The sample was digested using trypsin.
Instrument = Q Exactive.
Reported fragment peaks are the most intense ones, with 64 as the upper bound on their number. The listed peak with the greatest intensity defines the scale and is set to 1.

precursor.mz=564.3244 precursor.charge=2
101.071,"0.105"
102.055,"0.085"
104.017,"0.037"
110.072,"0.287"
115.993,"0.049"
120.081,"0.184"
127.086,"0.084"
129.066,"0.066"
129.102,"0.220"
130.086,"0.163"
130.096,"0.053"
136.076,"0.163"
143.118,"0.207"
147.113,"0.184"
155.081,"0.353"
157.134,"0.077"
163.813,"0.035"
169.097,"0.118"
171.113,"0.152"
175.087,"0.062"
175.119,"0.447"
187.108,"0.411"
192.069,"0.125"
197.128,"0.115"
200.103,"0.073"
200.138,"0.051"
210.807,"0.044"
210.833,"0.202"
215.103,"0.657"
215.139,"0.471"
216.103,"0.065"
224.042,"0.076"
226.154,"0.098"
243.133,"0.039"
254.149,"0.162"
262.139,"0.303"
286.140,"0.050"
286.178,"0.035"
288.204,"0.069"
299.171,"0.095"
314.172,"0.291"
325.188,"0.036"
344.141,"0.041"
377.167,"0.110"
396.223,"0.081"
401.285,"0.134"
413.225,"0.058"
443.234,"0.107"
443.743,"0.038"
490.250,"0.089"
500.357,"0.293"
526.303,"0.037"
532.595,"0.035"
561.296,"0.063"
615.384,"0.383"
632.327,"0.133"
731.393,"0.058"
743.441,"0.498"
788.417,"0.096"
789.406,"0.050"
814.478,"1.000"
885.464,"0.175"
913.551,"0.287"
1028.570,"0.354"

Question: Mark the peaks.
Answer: 175.119 = y1, 288.204 = y2, 401.285 = y3, 500.357 = y4, 615.384 = y5, 743.441 = y6, 814.478 = y7, 913.551 = y8, 1028.570 = y9, 215.103 = b2, 314.172 = b3, 187.108 = a2, 286.178 = a3, 143.118 = int VA-CO, 171.113 = int VA, 200.103 = int AQ, 286.140 = int DVA, 299.171 = int VAQ, 101.071 = Q immonium

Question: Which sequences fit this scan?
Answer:
#1 VDVAQDVIIR: near certain, 99%

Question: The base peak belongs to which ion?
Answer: Identity of m/z 814.478: y7 - the last 7 residues (AQDVIIR), charge 1+.

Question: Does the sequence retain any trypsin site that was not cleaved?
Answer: None were missed.

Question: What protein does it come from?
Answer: DNA-directed RNA polymerase subunit beta' (rpoC, P37871), residues 805 to 814.